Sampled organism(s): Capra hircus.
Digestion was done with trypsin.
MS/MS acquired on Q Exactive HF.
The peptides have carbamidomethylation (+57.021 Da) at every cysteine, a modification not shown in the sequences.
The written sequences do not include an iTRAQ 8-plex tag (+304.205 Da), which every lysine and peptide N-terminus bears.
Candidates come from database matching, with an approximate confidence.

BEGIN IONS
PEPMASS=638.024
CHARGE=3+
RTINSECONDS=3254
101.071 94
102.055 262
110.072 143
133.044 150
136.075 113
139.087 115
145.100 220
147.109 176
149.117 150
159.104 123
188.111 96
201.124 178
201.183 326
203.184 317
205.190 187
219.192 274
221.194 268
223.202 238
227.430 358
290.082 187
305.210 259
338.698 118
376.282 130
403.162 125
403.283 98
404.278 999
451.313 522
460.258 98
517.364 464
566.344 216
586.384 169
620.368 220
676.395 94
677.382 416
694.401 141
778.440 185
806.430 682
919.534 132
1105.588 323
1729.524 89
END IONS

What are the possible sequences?
VLCELADLQDK
Confidence: near certain
Other possibilities: none found

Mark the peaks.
{"101.071": "Imm-Q", "102.055": "Imm-E", "133.044": "Imm-C(cam)", "290.082": "internal CE", "305.210": "whole tag", "338.698": "y3-H2O(2+)", "376.282": "a1", "403.162": "internal LCE", "404.278": "b1", "451.313": "y1", "517.364": "b2", "566.344": "y2", "676.395": "y3-H2O", "677.382": "y3-NH3", "694.401": "y3", "778.440": "a4", "806.430": "b4", "919.534": "b5", "1105.588": "b7"}